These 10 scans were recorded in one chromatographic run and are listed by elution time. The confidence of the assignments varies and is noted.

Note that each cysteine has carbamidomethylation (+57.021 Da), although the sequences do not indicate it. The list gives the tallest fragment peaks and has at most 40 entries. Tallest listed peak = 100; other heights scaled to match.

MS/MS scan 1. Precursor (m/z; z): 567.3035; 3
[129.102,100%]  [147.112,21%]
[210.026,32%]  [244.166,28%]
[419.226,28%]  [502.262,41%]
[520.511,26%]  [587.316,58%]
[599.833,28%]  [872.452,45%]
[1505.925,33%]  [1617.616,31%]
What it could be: {"SSAKQPKTPSTPAAGGSK": "90%"}
Bonds covered: 5 of 17 | Residues whose order the peaks leave open: S1-Q5, P6-T8, P9-T11, P12-A13, A14-S17
Marked peaks:
147.112,y1
419.226,y5
587.316,y7
872.452,y10
599.833,y13++
502.262,b5
129.102,y1-H2O

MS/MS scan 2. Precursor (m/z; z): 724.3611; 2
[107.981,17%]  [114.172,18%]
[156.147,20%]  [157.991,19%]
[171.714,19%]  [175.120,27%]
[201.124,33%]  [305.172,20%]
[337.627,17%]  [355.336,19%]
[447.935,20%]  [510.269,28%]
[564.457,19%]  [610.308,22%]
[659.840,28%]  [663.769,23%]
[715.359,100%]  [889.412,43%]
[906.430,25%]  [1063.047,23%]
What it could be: no confident match

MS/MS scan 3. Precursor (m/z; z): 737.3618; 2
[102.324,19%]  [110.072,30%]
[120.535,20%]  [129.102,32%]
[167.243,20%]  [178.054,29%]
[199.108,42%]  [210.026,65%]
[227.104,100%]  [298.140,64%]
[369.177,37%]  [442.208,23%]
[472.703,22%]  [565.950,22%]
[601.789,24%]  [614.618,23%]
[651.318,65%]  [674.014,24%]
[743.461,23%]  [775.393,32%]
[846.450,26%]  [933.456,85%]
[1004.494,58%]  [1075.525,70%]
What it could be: {"ATPEAASADAAAQTAK": "90%"}
Bonds covered: 5 of 15 | Residues whose order the peaks leave open: A1-T2, P3-E4, S7-A8, D9-K16
Marked peaks:
775.393,y8
933.456,y10
1004.494,y11
1075.525,y12
651.318,y14++
129.102,y1-H2O
298.140,internal-PEA
369.177,internal-PEAA

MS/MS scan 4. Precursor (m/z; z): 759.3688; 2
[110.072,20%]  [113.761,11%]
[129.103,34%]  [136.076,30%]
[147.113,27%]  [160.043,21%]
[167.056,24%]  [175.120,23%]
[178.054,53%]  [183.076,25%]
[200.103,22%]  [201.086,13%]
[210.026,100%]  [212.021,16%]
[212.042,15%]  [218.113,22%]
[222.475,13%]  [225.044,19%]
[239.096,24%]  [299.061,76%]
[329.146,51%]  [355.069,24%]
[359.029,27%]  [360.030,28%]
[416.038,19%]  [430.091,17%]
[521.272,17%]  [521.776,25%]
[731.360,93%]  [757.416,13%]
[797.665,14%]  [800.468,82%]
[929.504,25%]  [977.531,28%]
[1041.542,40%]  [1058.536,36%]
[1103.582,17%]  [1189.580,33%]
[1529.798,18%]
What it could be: {"(+42.01)-SAQMEEPETLGKR": "90%"}
Bonds covered: 6 of 12 | Residues whose order the peaks leave open: S1-A2, P7-K12
Marked peaks:
175.120,y1
800.468,y7
929.504,y8
1058.536,y9
1189.580,y10
201.086,b2
329.146,b3
1041.542,y9-NH3
521.272,y9-NH3++
183.076,b2-H2O

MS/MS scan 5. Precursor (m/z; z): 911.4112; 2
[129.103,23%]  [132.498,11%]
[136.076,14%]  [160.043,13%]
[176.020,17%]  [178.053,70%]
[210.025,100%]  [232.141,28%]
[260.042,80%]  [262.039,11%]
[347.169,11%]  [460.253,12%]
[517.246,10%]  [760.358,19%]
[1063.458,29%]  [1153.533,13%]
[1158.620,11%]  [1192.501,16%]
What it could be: unidentified

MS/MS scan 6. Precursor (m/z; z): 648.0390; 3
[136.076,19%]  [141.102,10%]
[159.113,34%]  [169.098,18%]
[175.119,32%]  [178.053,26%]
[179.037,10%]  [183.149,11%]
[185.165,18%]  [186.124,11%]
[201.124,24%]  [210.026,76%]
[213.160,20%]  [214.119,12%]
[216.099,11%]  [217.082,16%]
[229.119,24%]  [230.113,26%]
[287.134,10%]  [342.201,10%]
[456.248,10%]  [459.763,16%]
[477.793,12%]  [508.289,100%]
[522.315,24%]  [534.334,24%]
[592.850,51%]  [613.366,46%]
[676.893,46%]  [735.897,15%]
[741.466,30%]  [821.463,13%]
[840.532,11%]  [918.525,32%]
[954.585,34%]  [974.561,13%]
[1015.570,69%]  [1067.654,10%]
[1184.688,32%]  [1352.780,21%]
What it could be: no reliable match

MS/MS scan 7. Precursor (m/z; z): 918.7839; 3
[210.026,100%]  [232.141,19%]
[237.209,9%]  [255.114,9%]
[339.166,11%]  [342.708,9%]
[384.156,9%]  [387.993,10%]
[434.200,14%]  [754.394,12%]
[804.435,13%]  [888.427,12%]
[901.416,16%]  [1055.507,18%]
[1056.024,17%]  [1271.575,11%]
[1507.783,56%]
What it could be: {"STASGAGIGGGTACVPSTFVVVTKDSDGR": "60%"}
Marked peaks:
232.141,y2
434.200,y4
339.166,y6++
1507.783,y14
754.394,y14++
1055.507,y21++

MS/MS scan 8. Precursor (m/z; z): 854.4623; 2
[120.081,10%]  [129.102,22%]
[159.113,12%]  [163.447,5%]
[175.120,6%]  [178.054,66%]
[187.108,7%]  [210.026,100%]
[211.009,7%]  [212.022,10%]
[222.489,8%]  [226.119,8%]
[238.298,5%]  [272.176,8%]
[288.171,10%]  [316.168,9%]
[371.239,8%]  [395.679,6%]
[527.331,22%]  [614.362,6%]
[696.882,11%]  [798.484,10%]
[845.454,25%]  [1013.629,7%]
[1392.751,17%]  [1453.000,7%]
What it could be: {"KASTATYFRVDPVPR": "60%"}
Marked peaks:
175.120,y1
272.176,y2
371.239,y3
845.454,precursor-H2O++
120.081,imm(F)

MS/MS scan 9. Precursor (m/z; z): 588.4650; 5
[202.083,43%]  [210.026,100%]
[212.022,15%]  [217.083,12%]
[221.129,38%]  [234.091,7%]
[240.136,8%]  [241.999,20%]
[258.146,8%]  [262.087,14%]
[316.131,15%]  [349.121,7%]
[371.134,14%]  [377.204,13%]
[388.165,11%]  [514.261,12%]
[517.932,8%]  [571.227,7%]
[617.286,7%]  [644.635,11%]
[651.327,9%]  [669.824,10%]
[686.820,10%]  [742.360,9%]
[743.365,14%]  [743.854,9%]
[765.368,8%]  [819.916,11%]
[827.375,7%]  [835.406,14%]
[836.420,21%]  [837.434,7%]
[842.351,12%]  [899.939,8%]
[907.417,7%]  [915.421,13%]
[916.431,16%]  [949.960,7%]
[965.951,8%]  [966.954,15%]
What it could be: unknown

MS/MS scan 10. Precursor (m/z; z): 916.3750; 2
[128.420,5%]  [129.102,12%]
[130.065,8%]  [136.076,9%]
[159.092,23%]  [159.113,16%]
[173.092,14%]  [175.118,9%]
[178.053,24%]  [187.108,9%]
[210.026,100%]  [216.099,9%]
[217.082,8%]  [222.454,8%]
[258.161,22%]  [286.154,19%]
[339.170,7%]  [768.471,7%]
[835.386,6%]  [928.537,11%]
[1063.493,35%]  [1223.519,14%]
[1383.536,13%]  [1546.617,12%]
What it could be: {"WVYCCPMCGGTWVR": "90%"}
Bonds covered: 6 of 13 | Residues whose order the peaks leave open: W1-V2, P6-M7, C8-V13
Marked peaks:
175.118,y1
835.386,y7
1063.493,y9
1223.519,y10
1383.536,y11
1546.617,y12
286.154,b2
258.161,a2
216.099,internal-GGT
136.076,imm(Y)
159.092,imm(W)

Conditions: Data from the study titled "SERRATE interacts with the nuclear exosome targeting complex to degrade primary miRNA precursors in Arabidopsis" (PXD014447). organism=Arabidopsis thaliana. Flowers ground in liquid nitrogen, lysed, anti-GFP or anti-FLAG magnetic microbead IP (μMACS), elution, trypsin digestion; nanoLC-MS/MS on EASY-nanoLC-1000 with Q Exactive Plus; Mascot/Proline, spectral counting. Proteins were cut into peptides with trypsin.